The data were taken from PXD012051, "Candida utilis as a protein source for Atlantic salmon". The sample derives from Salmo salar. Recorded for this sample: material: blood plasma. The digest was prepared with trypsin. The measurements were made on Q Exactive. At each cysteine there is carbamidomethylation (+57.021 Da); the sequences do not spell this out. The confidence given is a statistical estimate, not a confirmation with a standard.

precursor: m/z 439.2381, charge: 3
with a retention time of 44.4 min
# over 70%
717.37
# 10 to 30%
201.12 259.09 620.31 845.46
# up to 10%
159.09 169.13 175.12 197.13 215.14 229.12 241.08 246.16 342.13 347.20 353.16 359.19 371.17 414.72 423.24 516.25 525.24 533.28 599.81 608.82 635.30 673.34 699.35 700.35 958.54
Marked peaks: 717.37 = y6, 201.12 = a2, 259.09 = internal EE, 845.46 = y7, 620.31 = y5, 175.12 = y1, 229.12 = b2, 423.24 = y7(2+), 347.20 = y3, 241.08 = internal EE-H2O, 699.35 = y6-H2O, 533.28 = y4, 159.09 = imm W, 359.19 = y6(2+), 958.54 = y8, 246.16 = y2, 599.81 = y10-H2O(2+), 371.17 = internal PSW, 353.16 = internal PSW-H2O, 414.72 = y7-NH3(2+), 608.82 = y10(2+)
Likeliest peptide: VEEIKPSWTAR
Assignment confidence: 0.99
Elemental formula: C59H94N16O18
Precursor mass error: -0.6 ppm
Intensity explained: 90%
From protein: C3/C5 convertase (si:ch1073-280e3.1, A0A1S3NRD5)
Protein positions: 622-632
Precursor neutral mass: 1314.692 Da
Stretches of unproven order: none